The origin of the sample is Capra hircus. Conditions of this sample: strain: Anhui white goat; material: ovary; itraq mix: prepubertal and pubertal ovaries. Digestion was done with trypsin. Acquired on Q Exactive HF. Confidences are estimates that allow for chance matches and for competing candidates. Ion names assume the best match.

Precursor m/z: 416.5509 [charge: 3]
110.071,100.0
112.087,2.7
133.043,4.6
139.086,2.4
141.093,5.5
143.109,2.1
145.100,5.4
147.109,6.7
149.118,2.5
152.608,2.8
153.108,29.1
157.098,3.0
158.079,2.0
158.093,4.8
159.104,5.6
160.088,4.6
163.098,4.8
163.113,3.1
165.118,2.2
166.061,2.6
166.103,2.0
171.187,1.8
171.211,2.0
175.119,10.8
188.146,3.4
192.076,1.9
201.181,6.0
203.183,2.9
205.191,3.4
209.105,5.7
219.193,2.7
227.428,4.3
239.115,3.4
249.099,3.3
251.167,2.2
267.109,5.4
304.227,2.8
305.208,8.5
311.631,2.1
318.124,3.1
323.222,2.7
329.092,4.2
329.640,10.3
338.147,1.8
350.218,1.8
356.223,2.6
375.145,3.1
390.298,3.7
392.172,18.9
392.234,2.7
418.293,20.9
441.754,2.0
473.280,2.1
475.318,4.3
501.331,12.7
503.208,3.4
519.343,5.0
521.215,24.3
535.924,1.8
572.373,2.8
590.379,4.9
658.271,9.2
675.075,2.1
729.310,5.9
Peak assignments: H immonium at 110.07, R-NH3 immonium at 112.09, C(cam) immonium at 133.04, y1-NH3 at 158.09, y1 at 175.12, internal-AH at 209.11, internal-HE-CO at 239.12, internal-HE-H2O at 249.10, internal-HE at 267.11, y2-NH3 at 318.12, y5^2+ at 329.64, internal-AHE at 338.15, y3-NH3 at 375.15, a1 at 390.30, y3 at 392.17, b1 at 418.29, b2-H2O at 501.33, y4-H2O at 503.21, b2 at 519.34, y4 at 521.22, b3-H2O at 572.37, b3 at 590.38, y5 at 658.27, y6 at 729.31
Peptide: [+304.2054]-LTAHEGC[+57.0215]R (0.99)
Mods: an iTRAQ 8-plex tag on the N-terminus and carbamidomethylation on C7
Molecular formula: C44[13C]7H86N17[15N]O16S
Precursor mass error: -6.9 ppm
Residues whose order the peaks leave open: G6-C7